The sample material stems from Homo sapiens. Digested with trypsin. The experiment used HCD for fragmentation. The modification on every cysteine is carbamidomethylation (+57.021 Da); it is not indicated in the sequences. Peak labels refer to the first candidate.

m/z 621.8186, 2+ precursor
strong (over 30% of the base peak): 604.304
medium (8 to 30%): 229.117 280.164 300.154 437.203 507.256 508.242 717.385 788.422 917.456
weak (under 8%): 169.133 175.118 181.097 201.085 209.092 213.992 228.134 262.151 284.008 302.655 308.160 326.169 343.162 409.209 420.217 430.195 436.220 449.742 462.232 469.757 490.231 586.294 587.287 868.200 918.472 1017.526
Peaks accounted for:
175.118,y1
201.085,internal-Q(deam)A
209.092,b2-H2O
229.117,internal-VQ(deam)
262.151,y2
300.154,internal-VQ(deam)A
302.655,y6²⁺
308.160,b3-H2O
326.169,b3
343.162,internal-PSSA
420.217,y4
437.203,b4-H2O
490.231,y5-NH3
507.256,y5
508.242,b5-H2O
586.294,y6-H2O
604.304,y6
717.385,y7
788.422,y8
917.456,y9
Likeliest peptide: EPVQ(deam)ALPSSASR, very strong
Mods: deamidation on Q4; Mass error: -2.0 ppm; Protein match: RNA polymerase II elongation factor ELL3 (ELL3, Q9HB65); Protein positions: 199-210; Species: Homo sapiens; Measured neutral mass: 1241.623 Da